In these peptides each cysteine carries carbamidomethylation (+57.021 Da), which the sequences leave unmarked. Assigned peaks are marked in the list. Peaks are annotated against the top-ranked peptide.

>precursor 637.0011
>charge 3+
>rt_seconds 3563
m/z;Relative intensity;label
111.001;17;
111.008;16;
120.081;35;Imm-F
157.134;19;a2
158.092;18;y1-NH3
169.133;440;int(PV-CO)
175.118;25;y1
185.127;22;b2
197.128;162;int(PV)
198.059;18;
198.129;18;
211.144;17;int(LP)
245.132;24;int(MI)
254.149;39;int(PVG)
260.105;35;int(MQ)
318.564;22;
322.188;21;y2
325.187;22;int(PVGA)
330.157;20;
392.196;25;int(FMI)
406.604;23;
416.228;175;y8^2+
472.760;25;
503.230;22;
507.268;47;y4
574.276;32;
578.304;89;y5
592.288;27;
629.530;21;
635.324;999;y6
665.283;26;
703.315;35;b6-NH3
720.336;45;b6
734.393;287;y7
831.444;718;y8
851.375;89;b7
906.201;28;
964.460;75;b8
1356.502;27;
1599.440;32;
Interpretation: LAMQEFMILPVGAANFR with an M+1 precursor (strong, 90%)
Mods: none
Calculated monoisotopic mass: 1906.9797 Da
Explained intensity: 90%
Backbone bonds with an ion: 11 of 16
Protein match: Alpha-enolase (ENO1, P06733)
Measured neutral mass: 1907.981 Da (M+1 peak)
Order not fixed by the main ion series: L1-A2, M3-F6, A14-N15

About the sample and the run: The analysed material came from Homo sapiens. The digesting enzyme was trypsin. Which fragmentation method? HCD.